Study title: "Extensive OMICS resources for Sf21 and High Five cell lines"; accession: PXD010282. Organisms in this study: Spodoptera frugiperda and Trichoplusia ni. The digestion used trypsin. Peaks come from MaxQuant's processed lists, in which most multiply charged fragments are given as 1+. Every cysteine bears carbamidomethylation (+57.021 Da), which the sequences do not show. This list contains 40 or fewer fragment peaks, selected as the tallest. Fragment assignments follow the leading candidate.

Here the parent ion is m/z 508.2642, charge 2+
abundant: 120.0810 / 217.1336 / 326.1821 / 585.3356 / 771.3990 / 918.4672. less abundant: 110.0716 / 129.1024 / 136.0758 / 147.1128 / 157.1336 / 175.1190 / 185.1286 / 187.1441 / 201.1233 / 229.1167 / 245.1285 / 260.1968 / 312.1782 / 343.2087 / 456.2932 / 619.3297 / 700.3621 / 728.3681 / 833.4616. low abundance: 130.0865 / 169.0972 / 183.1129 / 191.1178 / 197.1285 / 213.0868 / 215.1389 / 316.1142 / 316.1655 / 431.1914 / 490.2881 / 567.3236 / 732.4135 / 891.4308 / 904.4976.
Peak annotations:
  175.1190 y1
  343.2087 y3
  456.2932 y4
  585.3356 y5
  700.3621 y6
  771.3990 y7
  918.4672 y8
  245.1285 b2
  316.1655 b3
  431.1914 b4
  326.1821 y3-NH3
  567.3236 y5-H2O
  217.1336 a2
  169.0972 int PA
  316.1142 int ADE
  120.0810 Imm-F
Top hit: PFADELPAR (secure)
Theoretical neutral mass: 1014.5134 Da
Precursor error: +0.4 ppm
Explained intensity: 68%
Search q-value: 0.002
Observed mass: 1014.514 Da
Specificity: one end was not made by the enzyme
Stretches of unproven order: P7-A8